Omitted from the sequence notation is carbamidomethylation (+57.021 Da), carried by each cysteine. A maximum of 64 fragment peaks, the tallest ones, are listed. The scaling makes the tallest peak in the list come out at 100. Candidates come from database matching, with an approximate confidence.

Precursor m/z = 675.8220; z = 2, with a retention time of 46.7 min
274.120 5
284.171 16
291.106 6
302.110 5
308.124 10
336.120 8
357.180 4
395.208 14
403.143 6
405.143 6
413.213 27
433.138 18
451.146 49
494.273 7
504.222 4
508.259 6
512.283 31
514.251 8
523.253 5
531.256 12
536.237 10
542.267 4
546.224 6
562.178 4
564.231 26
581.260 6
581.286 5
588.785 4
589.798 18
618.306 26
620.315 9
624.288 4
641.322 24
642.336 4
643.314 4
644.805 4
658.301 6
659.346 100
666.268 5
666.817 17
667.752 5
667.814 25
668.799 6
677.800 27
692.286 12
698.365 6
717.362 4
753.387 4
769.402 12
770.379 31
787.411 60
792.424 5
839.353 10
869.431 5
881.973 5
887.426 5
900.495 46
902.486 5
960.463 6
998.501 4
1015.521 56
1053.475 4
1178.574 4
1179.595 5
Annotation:
mz,ion
284.17,y2
413.21,y3
512.28,y4
659.35,y5
787.41,y6
900.50,y7
1015.52,y8
508.26,y8^2
1178.57,y9
589.80,y9^2
618.31,y10^2
336.12,b3
451.15,b4
564.23,b5
692.29,b6
839.35,b7
395.21,y3-H2O
494.27,y4-H2O
769.40,y6-H2O
770.38,y6-NH3
998.50,y8-NH3
581.29,y9-NH3^2
433.14,b4-H2O
546.22,b5-H2O
308.12,a3
536.24,a5
666.82,p-H2O^2
Likeliest peptide: N(deam)GYDLQFVEHK - firm, 99%
Formula: C61H87N15O20
Calculated mass: 1349.6252 Da
Explained intensity: 71%
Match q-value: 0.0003
Neutral mass: 1349.629 Da
Stretches of unproven order: H10-K11

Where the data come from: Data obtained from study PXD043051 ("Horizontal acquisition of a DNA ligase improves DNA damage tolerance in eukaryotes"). The sample material stems from Adineta vaga. Sample details: material: whole animal soluble protein extract. Cleavage enzyme: trypsin. Instrument for these spectra: timsTOF Pro.